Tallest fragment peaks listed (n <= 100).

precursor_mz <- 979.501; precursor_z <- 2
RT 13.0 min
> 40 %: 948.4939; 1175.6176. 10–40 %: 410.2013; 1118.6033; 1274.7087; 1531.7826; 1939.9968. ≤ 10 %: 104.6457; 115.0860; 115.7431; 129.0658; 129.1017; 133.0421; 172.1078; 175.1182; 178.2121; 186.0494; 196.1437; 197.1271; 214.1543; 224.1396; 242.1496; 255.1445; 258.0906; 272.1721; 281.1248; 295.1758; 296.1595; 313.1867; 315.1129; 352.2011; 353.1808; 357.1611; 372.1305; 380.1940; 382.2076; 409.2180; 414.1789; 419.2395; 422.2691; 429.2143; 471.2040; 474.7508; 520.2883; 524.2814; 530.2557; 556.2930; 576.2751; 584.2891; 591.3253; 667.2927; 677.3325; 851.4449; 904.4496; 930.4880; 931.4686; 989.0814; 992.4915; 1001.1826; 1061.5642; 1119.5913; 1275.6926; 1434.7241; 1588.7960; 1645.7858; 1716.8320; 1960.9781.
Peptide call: QLAGGPC(cam)VGGLPPYATFPR
Match confidence: 99%
Mods: carbamidomethylation on C7 | Calculated mass: 1956.9880 Da | Matched intensity: 79% | Cleavages seen: 16 of 18 | Measured neutral mass: 1956.987 Da
Peak assignments: 948.4939 y8; 1175.6176 y11; 1531.7826 y14; 1274.7087 y12; 1118.6033 y10; 410.2013 b5-NH3; 214.1543 a2; 258.0906 int. PC(cam); 272.1721 y2; 851.4449 y7; 931.4686 y8-NH3; 296.1595 b3-NH3; 313.1867 b3; 930.4880 y8-H2O; 1588.7960 y15; 1061.5642 y9; 520.2883 y4; 1716.8320 y17; 242.1496 b2; 524.2814 b6; 295.1758 b3-H2O; 224.1396 b2-H2O; 677.3325 int. PPYATF; 315.1129 int. GPC(cam); 419.2395 y3; 429.2143 int. PPYA; 352.2011 b4-H2O; 357.1611 int. PC(cam)V; 992.4915 b11-H2O; 372.1305 int. GGPC(cam); 591.3253 y5; 414.1789 int. GPC(cam)V; 175.1182 y1; 255.1445 y2-NH3; 409.2180 b5-H2O; 667.2927 b7-NH3; 471.2040 int. PC(cam)VGG; 1434.7241 y13; 353.1808 b4-NH3; 584.2891 int. PC(cam)VGGL; 133.0421 Imm-C(cam); 129.0658 int. AG

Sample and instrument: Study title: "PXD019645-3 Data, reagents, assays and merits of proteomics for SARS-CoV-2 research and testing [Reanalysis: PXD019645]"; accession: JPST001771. Sample conditions: material: cells. The protease used was trypsin. For these measurements the instrument was Orbitrap Fusion Lumos.